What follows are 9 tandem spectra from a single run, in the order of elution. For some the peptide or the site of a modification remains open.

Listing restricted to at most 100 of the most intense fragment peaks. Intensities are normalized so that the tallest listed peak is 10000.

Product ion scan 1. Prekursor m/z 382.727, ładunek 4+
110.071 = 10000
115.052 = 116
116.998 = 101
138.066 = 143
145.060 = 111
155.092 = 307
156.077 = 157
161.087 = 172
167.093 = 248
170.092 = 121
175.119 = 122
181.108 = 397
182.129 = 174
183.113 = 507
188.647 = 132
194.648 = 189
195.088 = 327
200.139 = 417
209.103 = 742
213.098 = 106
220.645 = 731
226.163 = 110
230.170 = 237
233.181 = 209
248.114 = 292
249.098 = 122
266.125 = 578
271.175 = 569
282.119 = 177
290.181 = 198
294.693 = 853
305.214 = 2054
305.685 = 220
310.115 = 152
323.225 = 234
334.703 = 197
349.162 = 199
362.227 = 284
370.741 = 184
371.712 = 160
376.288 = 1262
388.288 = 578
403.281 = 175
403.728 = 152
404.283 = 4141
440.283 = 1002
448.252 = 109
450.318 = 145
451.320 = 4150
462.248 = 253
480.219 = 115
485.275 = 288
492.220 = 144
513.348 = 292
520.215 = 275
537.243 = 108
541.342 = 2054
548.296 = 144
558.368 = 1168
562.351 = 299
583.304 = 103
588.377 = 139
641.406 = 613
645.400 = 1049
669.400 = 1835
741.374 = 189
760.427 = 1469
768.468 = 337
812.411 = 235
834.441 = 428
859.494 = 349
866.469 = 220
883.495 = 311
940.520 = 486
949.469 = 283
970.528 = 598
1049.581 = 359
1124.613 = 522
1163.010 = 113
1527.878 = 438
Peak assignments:
* 110.07 = Imm-H
* 167.09 = GH-CO internal
* 195.09 = GH internal
* 226.16 = y1++
* 266.13 = HQ internal
* 271.18 = b2++
* 294.69 = y2++
* 305.21 = whole tag
* 310.12 = N(deam)GH internal
* 376.29 = a1
* 404.28 = b1
* 451.32 = y1
* 462.25 = b6-NH3++
* 480.22 = HQVN(deam) internal
* 513.35 = a2
* 541.34 = b2
* 588.38 = y2
* 641.41 = a3
* 645.40 = y3
* 669.40 = b3
* 760.43 = y4
* 768.47 = b4
* 859.49 = y5
* 866.47 = b5-NH3
* 883.50 = b5
* 940.52 = b6
* 970.53 = y6-NH3
* 1124.61 = y7
* 1527.88 = precursor
Best candidate: (tmtpro)-VHQVN(deam)GHK(tmtpro)
Probability correct: 99%
Formula: C55[13C]14H112N16[15N]4O18
Monoisotopic mass: 1526.8815 Da
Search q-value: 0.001

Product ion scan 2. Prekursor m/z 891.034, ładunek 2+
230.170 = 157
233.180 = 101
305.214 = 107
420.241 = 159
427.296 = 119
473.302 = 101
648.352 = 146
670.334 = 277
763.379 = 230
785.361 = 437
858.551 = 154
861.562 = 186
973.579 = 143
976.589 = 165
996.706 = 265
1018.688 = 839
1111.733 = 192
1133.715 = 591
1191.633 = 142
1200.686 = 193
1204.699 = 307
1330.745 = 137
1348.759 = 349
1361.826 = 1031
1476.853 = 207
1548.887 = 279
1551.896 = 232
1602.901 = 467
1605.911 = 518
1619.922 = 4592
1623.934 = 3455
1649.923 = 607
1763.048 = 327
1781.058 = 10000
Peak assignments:
* 305.21 = whole tag
* 420.24 = b1
* 648.35 = b3
* 785.36 = b4
* 996.71 = y3
* 1133.72 = y4
* 1330.75 = b6
* 1361.83 = y6
* 1781.06 = precursor
Best candidate: (tmtpro)-DLDDLK(tmtpro)K(tmtpro) + a sodium ion in place of a proton (+21.982 Da) (site open)
Probability correct: 40%
Not ruled out: something else (confidence 60%)

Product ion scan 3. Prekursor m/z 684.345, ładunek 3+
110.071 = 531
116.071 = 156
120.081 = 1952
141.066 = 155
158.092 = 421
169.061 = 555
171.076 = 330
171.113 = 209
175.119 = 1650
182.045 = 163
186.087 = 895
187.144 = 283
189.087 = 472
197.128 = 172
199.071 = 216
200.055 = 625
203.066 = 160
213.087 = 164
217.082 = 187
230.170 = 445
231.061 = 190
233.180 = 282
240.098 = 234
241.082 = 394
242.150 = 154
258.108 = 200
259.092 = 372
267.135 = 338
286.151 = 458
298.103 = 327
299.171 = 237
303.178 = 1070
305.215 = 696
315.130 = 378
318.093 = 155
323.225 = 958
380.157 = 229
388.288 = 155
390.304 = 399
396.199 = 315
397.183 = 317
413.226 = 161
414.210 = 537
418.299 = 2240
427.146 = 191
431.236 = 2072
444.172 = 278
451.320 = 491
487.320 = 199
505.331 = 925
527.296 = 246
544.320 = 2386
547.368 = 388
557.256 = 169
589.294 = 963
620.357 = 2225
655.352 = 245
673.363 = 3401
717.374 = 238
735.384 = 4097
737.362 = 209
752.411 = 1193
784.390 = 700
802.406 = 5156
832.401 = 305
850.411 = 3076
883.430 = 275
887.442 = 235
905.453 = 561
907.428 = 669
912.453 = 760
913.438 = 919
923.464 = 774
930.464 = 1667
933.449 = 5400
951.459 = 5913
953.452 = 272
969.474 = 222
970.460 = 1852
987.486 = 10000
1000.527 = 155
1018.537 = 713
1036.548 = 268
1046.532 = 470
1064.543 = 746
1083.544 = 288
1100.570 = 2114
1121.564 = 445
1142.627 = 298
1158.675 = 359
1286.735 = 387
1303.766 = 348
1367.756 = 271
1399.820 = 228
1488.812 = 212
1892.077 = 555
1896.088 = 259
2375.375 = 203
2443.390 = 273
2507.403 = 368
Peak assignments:
* 158.09 = y1-NH3
* 171.11 = IG internal
* 175.12 = y1
* 186.09 = GQ internal
* 189.09 = N(deam)T-CO internal
* 199.07 = N(deam)T-H2O internal
* 203.07 = SD internal
* 217.08 = N(deam)T internal
* 231.06 = DD internal
* 240.10 = QE-H2O internal
* 241.08 = EE-H2O internal
* 242.15 = IQ internal
* 258.11 = QE internal
* 259.09 = EE internal
* 286.15 = y2-NH3
* 299.17 = IGQ internal
* 303.18 = y2
* 305.22 = whole tag
* 315.13 = GQE internal
* 318.09 = SDD internal
* 390.30 = a1
* 413.23 = y3-H2O
* 414.21 = y3-NH3
* 418.30 = b1
* 431.24 = y3
* 444.17 = GQEE internal
* 487.32 = b2-H2O
* 505.33 = b2
* 527.30 = y4-NH3
* 544.32 = y4
* 620.36 = b3
* 655.35 = y5-H2O
* 673.36 = y5
* 717.37 = b4-H2O
* 735.38 = b4
* 784.39 = y6-H2O
* 802.41 = y6
* 832.40 = b5-H2O
* 850.41 = b5
* 912.45 = y7-H2O
* 913.44 = y7-NH3
* 923.46 = a6
* 930.46 = y7
* 933.45 = b6-H2O
* 951.46 = b6
* 969.47 = y8-H2O
* 970.46 = y8-NH3
* 987.49 = y8
* 1036.55 = a7
* 1046.53 = b7-H2O
* 1064.54 = b7
* 1083.54 = y9-NH3
* 1100.57 = y9
* 1121.56 = b8
Best candidate: (tmtpro)-LSDDN(deam)TIGQEEIQQR
Probability correct: 99%
Formula: C78[13C]7H140N22[15N]2O34
Monoisotopic mass: 2050.0139 Da
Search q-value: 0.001

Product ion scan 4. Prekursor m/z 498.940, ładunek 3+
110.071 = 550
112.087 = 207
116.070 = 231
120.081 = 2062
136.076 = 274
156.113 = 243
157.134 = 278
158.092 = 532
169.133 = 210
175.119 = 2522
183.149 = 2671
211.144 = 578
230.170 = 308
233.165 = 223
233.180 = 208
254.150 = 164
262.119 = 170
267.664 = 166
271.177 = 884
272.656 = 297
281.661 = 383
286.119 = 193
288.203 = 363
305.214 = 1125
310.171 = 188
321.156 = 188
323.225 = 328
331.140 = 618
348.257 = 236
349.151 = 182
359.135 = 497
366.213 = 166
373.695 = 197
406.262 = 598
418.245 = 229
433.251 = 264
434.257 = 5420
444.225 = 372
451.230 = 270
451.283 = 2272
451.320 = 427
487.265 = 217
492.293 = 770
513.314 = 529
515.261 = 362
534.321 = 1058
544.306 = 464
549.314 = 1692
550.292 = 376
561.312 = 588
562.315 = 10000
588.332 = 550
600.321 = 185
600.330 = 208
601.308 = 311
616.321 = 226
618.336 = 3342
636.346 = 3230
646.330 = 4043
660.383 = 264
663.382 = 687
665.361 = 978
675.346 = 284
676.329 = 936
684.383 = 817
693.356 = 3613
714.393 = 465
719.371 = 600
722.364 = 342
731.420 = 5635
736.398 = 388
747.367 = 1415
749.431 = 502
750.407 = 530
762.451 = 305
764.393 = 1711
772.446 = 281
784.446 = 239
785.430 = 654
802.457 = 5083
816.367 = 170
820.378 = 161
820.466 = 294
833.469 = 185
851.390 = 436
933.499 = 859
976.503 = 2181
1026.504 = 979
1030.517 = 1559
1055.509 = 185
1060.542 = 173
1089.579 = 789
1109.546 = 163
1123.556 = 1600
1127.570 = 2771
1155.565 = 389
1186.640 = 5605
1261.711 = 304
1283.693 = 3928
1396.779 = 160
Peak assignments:
* 112.09 = Imm-R-NH3
* 120.08 = Imm-F
* 158.09 = y1-NH3
* 175.12 = y1
* 254.15 = AIS(-h2o) internal
* 262.12 = GGF internal
* 271.18 = y2-NH3
* 288.20 = y2
* 305.21 = whole tag
* 331.14 = S(-h2o)GGF internal
* 366.21 = y7++
* 406.26 = a1
* 418.25 = y3-NH3
* 434.26 = b1
* 444.23 = QMAI internal
* 492.29 = y4
* 534.32 = a2
* 544.31 = b2-H2O
* 549.31 = y5
* 562.32 = b2
* 600.32 = y6-H2O
* 601.31 = y6-NH3
* 618.34 = y6
* 665.36 = a3
* 675.35 = b3-H2O
* 676.33 = b3-NH3
* 693.36 = b3
* 714.39 = y7-NH3
* 731.42 = y7
* 736.40 = a4
* 747.37 = b4-NH3
* 764.39 = b4
* 784.45 = y8-H2O
* 785.43 = y8-NH3
* 802.46 = y8
* 933.50 = y9
* 1060.54 = b8
Best candidate: (tmtpro)-EQMAIS(-h2o)GGFIR
Probability correct: 90%
Formula: C60[13C]7H108N16[15N]2O18S
Monoisotopic mass: 1493.7985 Da
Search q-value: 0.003
Protein match: Synaptosomal-associated protein 25 (Snap25, P60881)
Location: 125-135

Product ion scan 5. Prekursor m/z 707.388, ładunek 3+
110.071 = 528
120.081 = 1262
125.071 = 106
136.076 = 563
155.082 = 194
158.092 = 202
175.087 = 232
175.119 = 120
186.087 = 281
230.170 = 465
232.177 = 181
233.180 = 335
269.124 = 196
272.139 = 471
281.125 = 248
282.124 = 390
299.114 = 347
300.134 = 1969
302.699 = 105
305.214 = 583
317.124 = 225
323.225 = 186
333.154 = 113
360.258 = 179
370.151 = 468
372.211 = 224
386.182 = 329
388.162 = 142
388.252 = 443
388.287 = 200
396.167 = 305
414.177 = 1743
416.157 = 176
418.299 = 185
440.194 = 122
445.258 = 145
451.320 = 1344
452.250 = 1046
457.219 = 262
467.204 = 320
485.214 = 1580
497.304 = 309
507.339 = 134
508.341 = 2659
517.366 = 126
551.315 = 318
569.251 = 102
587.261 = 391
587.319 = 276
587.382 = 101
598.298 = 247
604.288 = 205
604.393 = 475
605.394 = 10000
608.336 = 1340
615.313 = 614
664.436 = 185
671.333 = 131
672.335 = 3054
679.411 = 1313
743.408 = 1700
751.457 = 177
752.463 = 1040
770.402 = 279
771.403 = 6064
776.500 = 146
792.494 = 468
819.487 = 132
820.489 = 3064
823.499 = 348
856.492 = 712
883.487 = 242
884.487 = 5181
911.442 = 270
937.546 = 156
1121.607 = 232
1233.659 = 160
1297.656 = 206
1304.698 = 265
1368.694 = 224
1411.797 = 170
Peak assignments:
* 120.08 = Imm-F
* 136.08 = Imm-Y
* 155.08 = PG internal
* 158.09 = NA-CO internal
* 186.09 = NA internal
* 272.14 = PW(ox)-CO internal
* 300.13 = PW(ox) internal
* 305.21 = whole tag
* 317.12 = W(ox)N internal
* 333.15 = NAF internal
* 388.16 = W(ox)NA internal
* 414.18 = PW(ox)N internal
* 451.32 = y1
* 452.25 = b1
* 485.21 = PW(ox)NA internal
* 508.34 = y2
* 551.32 = b2-CH4SO
* 587.32 = a2
* 587.38 = y3-H2O
* 605.39 = y3
* 608.34 = b3-CH4SO
* 615.31 = b2
* 672.34 = b3
* 743.41 = a4
* 752.46 = y4
* 771.40 = b4
* 820.49 = b5-CH4SO
* 823.50 = y5
* 856.49 = a5
* 884.49 = b5
* 937.55 = y6
* 1233.66 = b8-CH4SO
* 1297.66 = b8
* 1304.70 = b9-CH4SO
* 1368.69 = b9
Best candidate: (tmtpro)-M(ox)YGVLPW(ox)NAFPGK(tmtpro)
Probability correct: 70%
Not ruled out: (tmtpro)-M(ox)YGVLP(ox)WNAFPGK(tmtpro) (confidence 5%); something else (confidence 25%)
The fragments leave the site open.

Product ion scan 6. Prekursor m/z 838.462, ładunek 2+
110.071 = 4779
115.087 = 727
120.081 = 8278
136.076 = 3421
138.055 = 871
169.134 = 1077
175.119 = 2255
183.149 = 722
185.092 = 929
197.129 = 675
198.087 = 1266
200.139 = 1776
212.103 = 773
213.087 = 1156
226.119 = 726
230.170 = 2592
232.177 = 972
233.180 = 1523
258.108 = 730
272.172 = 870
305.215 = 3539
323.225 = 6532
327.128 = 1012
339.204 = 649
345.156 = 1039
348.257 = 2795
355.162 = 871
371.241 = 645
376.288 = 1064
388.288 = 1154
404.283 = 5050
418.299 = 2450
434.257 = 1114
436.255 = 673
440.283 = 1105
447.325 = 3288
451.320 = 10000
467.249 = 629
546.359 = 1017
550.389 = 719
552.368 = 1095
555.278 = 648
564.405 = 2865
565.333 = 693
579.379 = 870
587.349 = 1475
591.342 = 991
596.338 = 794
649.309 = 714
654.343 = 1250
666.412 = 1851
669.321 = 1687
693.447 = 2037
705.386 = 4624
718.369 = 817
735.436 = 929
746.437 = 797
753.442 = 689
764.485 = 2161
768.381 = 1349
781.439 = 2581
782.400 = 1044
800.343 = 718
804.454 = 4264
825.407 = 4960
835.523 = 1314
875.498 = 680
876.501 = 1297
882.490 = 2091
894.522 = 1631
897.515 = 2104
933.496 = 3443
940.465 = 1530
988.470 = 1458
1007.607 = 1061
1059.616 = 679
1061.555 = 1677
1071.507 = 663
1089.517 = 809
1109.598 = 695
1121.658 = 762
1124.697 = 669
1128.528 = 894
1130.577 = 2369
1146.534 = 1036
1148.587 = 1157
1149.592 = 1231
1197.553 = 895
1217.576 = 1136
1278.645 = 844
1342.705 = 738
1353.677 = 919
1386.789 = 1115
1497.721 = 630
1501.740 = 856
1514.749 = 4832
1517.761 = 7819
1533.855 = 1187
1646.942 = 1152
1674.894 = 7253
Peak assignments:
* 305.22 = whole tag
* 376.29 = a1
* 404.28 = b1
* 451.32 = y1
* 555.28 = b2
* 579.38 = y3
* 666.41 = y4
* 669.32 = b3
* 781.44 = y5
* 782.40 = b4
* 894.52 = y6
* 1007.61 = y7
* 1121.66 = y8
Best candidate: (tmtpro)-VC(triox)NLIDSGAK(tmtpro)
Probability correct: 90%
Formula: C58[13C]14H124N14[15N]4O24S
Monoisotopic mass: 1674.9108 Da
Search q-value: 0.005
Protein match: Methylmalonate-semialdehyde/malonate-semialdehyde dehydrogenase [acylating], mitochondrial (Aldh6a1, Q02253)
Location: 367-376

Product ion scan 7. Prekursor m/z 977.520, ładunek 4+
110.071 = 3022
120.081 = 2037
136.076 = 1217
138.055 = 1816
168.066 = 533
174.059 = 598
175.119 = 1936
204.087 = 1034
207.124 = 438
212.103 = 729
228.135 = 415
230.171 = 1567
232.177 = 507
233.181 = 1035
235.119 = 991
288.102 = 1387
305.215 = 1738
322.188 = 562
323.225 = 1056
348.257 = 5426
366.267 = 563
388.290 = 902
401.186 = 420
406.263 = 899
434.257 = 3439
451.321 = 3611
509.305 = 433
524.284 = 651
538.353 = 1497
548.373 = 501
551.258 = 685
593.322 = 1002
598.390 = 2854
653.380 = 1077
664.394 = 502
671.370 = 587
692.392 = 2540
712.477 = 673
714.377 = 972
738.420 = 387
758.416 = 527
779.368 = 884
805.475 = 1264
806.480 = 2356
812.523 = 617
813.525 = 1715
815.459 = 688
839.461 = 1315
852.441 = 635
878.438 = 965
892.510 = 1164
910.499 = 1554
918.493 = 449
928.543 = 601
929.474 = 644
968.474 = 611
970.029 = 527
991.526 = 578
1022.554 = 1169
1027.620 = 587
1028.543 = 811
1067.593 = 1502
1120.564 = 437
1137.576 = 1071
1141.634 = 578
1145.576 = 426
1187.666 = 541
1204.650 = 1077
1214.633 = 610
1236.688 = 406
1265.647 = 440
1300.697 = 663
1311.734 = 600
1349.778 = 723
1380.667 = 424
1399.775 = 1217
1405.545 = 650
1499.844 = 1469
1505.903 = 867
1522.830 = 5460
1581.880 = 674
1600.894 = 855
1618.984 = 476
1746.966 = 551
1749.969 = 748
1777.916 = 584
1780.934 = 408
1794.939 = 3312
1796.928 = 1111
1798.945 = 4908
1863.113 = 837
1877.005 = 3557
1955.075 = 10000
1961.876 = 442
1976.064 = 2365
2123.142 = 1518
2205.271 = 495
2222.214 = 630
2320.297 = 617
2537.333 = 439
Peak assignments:
* 110.07 = Imm-H
* 120.08 = Imm-F
* 305.22 = whole tag
* 451.32 = y1
* 509.31 = b2
* 538.35 = y2
* 593.32 = y8-H2O++
* 653.38 = y3
* 839.46 = y4
* 852.44 = b5
* 910.50 = y5
* 1145.58 = y18-NH3++
* 1300.70 = y9
* 1399.78 = b7
* 1581.88 = b9-H2O
* 1746.97 = b10
Best candidate: (tmtpro)-GFIDDDK(tmtpro)VTFEVFVQADAPHGVAWDSK(tmtpro) selected as M+1
Probability correct: 90%
Formula: C161[13C]21H272N36[15N]6O52
Monoisotopic mass: 3905.0457 Da
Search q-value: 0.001
Protein match: Ubiquitin carboxyl-terminal hydrolase 7 (Usp7, Q4VSI4)
Location: 183-209

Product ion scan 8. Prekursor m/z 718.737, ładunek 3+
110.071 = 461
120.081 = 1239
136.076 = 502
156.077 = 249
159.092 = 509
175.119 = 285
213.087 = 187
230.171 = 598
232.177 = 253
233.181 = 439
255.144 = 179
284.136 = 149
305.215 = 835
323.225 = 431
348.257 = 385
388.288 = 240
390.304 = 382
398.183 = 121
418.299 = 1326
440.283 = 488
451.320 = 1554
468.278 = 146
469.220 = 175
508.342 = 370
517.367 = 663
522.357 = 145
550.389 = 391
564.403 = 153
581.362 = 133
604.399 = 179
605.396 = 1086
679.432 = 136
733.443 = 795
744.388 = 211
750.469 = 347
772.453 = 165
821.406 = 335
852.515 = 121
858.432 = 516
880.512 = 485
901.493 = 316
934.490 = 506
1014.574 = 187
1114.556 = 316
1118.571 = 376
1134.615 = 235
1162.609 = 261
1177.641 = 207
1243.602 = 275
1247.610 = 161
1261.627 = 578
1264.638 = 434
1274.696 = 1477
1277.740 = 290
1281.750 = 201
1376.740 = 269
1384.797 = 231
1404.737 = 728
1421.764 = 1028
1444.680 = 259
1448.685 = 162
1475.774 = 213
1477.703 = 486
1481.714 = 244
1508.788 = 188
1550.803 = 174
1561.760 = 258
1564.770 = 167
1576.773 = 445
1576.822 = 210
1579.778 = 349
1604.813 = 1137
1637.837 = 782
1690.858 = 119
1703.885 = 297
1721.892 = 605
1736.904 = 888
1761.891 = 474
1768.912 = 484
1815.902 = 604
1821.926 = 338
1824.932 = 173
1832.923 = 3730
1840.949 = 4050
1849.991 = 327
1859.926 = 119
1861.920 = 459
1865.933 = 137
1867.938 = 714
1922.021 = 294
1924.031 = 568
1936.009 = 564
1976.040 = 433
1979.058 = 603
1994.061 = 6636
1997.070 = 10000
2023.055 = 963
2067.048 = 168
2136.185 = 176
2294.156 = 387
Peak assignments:
* 120.08 = Imm-F
* 136.08 = Imm-Y
* 305.22 = whole tag
* 390.30 = a1
* 418.30 = b1
* 451.32 = y1
* 517.37 = b2
* 550.39 = y2
* 604.40 = b3
* 679.43 = y3
* 733.44 = b4
* 750.47 = y4
* 852.52 = a5
* 880.51 = b5
* 901.49 = y5
* 1014.57 = y6
* 1177.64 = y7
* 1274.70 = y8
* 1376.74 = a9
* 1404.74 = b9
* 1421.76 = y9
* 1475.77 = b10
* 1550.80 = y10
* 1576.82 = a11
* 1604.81 = b11
* 1637.84 = y11
* 1703.89 = b12
* 1736.90 = y12
Best candidate: (tmtpro)-LVSEFPYIEAEVK(tmtpro), carrying a sodium ion in place of a proton (+21.982 Da) at an undetermined site
Probability correct: 90%
Protein match: Glycerol-3-phosphate dehydrogenase, mitochondrial (Gpd2, P35571)
Location: 526-538

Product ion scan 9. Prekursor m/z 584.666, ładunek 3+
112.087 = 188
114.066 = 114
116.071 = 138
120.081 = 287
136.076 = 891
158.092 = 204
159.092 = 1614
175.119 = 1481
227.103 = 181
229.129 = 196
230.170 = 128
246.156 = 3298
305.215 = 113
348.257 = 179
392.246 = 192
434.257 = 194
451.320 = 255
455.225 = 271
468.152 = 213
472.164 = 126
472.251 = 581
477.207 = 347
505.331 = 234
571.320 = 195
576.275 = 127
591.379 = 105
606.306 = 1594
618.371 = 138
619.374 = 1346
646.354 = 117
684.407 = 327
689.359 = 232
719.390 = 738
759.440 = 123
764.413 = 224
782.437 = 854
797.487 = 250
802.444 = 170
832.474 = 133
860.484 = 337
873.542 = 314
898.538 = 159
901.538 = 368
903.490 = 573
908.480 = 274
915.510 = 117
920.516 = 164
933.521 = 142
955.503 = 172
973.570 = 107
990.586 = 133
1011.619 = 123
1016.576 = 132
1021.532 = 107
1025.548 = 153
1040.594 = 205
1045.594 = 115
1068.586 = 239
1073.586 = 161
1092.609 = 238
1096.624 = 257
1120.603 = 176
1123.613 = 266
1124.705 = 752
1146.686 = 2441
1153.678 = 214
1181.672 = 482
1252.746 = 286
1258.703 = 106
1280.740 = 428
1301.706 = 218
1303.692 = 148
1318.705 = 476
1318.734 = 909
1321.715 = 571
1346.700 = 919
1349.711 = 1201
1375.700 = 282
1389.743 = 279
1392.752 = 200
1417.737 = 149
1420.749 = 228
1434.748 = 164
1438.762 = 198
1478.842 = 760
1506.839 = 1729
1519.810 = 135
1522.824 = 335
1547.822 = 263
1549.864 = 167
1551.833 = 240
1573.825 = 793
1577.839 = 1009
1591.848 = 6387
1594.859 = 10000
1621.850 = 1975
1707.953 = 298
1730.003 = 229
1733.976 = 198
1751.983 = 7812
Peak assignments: no assignments
Best candidate: none found

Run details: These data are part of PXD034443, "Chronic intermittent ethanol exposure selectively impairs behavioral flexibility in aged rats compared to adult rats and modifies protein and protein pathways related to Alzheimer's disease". Derived from Rattus norvegicus. Recorded for this sample: material: hippocampus; time: aged (70 weeks old at start); tmt mix: ethanol gavage and water gavage rats; fraction: 3. The proteins underwent trypsin digestion. The instrument in this experiment was Q Exactive HF.